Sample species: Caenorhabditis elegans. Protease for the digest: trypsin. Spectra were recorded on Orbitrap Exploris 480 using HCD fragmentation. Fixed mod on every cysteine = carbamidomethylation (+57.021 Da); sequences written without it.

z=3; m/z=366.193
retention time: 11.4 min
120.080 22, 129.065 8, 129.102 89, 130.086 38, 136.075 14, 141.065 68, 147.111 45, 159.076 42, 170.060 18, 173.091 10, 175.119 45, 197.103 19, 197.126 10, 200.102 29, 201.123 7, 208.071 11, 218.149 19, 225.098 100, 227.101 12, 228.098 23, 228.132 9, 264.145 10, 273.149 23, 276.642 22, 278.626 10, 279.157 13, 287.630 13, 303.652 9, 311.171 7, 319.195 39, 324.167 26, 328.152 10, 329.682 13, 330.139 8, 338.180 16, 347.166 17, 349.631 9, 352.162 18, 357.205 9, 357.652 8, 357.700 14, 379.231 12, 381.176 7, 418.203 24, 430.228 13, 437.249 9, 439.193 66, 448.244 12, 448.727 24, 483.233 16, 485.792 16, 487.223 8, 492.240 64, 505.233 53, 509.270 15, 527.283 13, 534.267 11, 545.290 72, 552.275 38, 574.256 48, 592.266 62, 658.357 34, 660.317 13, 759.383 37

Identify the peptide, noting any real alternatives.
1. ISHVDPETAK 0.99

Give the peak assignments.
129.102 y1-H2O; 130.086 y1-NH3; 147.111 y1; 201.123 b2; 218.149 y2; 264.145 y5-H2O^2+; 273.149 y5^2+; 276.642 b5^2+; 319.195 y3; 324.167 internal-SHV; 338.180 b3; 352.162 internal-HVD; 430.228 y4-H2O; 437.249 b4; 439.193 internal-SHVD; 448.727 y8^2+; 483.233 y9-H2O^2+; 492.240 y9^2+; 527.283 y5-H2O; 534.267 b5-H2O; 545.290 y5; 552.275 b5; 660.317 y6; 759.383 y7

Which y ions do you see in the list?
y1, y2, y3, y5, y6, y7, y8 and y9.

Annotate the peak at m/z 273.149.
m/z 273.149 is assigned as y5^2+, that is, the last 5 residues (PETAK), charge 2+.

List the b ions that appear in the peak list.
b2, b3, b4 and b5.

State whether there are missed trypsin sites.
No missed cleavages.